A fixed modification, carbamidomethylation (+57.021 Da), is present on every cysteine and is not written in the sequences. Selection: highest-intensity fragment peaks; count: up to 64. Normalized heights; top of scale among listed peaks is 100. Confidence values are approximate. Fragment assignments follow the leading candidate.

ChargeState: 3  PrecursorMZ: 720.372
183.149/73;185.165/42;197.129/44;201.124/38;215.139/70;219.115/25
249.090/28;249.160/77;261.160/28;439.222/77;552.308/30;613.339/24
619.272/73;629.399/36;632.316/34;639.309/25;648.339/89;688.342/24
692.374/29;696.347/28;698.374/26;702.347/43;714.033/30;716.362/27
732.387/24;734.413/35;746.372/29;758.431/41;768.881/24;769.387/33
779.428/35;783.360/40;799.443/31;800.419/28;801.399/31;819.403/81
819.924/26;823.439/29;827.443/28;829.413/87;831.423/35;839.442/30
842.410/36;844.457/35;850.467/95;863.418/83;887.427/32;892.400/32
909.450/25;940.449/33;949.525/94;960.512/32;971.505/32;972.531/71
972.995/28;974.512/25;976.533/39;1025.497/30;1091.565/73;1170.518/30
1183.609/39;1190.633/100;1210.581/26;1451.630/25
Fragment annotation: {"439.222": "y3 +YEK", "552.308": "y4 +L", "779.428": "y6 +NL", "850.467": "y7 +A", "949.525": "y8 +V", "1183.609": "y10 +SM(ox)", "732.387": "b6", "976.533": "b8 +LM", "1210.581": "b10 +SM(ox)", "613.339": "b5-18", "215.139": "a2"}
Likeliest peptide: Q(deam)IKPYTLMSM(ox)VANLLYEK 0.40 / Q(deam)IKPYTLM(ox)SMVANLLYEK 0.25
Neutral mass: 2158.094 Da

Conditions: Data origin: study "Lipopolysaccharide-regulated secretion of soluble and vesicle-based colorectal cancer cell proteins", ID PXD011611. The sample analysed here came from Homo sapiens. Experimental condition: health: colorectal cancer. Peptides were produced with trypsin as the protease. MS instrument: Q Exactive | fragmentation: HCD.